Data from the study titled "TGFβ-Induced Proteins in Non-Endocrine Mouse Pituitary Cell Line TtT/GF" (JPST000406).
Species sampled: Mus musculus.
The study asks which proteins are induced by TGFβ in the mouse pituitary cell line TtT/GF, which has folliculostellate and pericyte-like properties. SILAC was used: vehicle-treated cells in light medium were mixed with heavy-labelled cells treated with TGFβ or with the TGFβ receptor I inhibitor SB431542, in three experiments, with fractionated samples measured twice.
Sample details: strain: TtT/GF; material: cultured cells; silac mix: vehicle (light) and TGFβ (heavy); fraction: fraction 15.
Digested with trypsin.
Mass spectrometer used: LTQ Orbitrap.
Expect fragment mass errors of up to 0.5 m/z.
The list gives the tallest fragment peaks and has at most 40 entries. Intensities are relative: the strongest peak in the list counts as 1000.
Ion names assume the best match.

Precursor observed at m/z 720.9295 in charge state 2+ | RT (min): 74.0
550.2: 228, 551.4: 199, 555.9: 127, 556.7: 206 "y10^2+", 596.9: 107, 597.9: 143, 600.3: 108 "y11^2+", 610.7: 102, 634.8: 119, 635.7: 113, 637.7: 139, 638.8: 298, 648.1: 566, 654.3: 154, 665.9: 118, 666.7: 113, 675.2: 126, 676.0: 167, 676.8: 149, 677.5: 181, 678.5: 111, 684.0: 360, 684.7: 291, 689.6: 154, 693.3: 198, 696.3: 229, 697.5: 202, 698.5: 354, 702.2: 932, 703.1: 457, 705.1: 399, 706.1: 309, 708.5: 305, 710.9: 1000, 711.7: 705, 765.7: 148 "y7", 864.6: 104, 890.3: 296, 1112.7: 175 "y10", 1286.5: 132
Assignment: LGASPLHVDLATLK[+6.0201] - more likely than not
Neutral mass: 1439.844 Da